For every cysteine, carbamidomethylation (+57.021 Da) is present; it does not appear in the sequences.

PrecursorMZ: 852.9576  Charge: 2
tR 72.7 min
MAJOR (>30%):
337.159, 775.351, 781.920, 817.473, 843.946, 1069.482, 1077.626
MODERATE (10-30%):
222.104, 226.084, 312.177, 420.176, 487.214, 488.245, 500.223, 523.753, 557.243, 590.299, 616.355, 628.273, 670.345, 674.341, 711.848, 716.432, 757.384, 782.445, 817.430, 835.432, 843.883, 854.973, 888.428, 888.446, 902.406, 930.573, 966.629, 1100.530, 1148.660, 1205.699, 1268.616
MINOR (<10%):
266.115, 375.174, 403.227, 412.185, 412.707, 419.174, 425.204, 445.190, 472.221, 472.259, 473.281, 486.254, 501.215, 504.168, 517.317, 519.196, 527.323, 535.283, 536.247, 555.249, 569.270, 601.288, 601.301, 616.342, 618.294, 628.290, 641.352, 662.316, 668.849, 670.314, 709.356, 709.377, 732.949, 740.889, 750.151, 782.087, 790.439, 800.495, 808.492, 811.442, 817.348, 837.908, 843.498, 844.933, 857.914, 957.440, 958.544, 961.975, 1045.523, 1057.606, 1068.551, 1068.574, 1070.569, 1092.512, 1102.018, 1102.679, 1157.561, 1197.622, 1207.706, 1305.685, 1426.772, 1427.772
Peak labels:
b_4+: 337.159
y_3+: 403.227
b_5+: 500.223
b_6+: 557.243
b_7+: 628.290
y_6+: 716.432
b_8+: 775.351
y_14++: 781.920
y_15++: 817.430
y_7+: 817.473
precursor-H2O++: 843.946
b_9+: 888.428
y_8+: 930.573
y_9+: 1077.626
y_10+: 1148.660
y_11+: 1205.699
Rank 1: AAHGYGAFLTLSILDR
Match probability: 99%
PTMs: none; Formula: C78H121N21O22; Calculated monoisotopic mass: 1703.8995 Da; Share of listed intensity explained: 34%; Bond coverage: 10 of 15; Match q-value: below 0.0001; Source protein: Proteasome subunit beta type-2 (PSMB2, P49721); Neutral mass: 1703.901 Da; Termini: one end was not made by the enzyme; Order not shown by the fragments: H3-G4, L11-I13, L14-R16

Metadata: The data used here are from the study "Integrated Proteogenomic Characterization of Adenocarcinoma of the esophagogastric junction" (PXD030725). Sample: Homo sapiens. Sample conditions: material: esophagogastric junction tissue. Digestion protease: trypsin. Acquisition was done on autoflex.